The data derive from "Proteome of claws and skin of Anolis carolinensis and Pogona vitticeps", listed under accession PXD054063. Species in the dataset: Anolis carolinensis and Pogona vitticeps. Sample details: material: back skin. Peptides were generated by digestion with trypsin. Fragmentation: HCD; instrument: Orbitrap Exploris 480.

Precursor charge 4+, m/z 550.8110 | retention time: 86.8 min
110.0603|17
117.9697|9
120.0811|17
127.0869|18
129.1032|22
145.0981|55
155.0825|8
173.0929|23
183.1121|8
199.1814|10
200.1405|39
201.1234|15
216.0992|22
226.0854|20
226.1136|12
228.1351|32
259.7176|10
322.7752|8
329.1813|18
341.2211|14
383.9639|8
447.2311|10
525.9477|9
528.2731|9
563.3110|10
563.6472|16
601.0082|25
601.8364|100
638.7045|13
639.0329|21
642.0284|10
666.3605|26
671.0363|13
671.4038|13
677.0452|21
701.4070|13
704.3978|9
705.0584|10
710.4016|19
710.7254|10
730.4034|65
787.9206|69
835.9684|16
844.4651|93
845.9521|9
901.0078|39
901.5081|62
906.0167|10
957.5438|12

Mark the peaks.
447.2311 y4, 601.8364 y10²⁺, 666.3605 y11²⁺, 730.4034 y12²⁺, 787.9206 y13²⁺, 844.4651 y14²⁺, 563.3110 y14³⁺, 901.0078 y15²⁺, 601.0082 y15³⁺, 957.5438 y16²⁺, 638.7045 y16³⁺, 710.4016 y18³⁺, 173.0929 b2, 906.0167 b16²⁺, 155.0825 b2-H2O, 145.0981 a2, 200.1405 int(NL-CO), 216.0992 int(TN), 228.1351 int(NL), 329.1813 int(TNL), 341.2211 int(NLL), 120.0811 F immonium, 563.6472 y14³⁺ M+1, 639.0329 y16³⁺ M+1, 901.5081 y15²⁺ M+1

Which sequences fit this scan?
ATNLLLDKEPLRELFGTNR
Estimated confidence: 99%
Runners-up: none

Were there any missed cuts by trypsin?
2 found, after K8 and R12.